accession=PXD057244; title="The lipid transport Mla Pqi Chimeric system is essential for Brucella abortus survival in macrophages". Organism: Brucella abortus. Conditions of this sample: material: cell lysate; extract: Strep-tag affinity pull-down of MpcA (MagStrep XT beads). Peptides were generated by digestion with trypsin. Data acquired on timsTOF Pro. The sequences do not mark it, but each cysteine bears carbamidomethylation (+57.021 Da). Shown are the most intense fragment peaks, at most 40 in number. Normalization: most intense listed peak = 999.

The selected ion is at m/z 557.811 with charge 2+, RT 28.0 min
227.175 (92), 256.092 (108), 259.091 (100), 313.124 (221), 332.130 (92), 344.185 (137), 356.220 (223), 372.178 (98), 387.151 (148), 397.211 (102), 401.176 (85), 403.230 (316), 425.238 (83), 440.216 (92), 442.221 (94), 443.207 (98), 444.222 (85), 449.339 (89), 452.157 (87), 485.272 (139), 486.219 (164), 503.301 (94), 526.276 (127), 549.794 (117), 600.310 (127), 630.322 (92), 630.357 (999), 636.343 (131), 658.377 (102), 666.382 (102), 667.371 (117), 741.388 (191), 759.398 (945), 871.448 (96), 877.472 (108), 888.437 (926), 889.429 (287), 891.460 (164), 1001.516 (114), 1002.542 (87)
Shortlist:
#1 LLEEAGVIDR | 0.99
Modifications: none
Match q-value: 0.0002
From protein: Transcriptional regulator, AsnC family (BruAb2_0459, Q578Q2)
Location: 44-53
Neutral mass: 1113.607 Da
Order taken from the database: A5-V7, I8-R10
Annotation: 227.175 [b2], 259.091 [internal EE], 356.220 [b3], 372.178 [internal LEE], 387.151 [internal EEAG], 403.230 [y3], 485.272 [y4-NH3], 630.357 [y6], 741.388 [y7-H2O], 759.398 [y7], 888.437 [y8], 1001.516 [y9]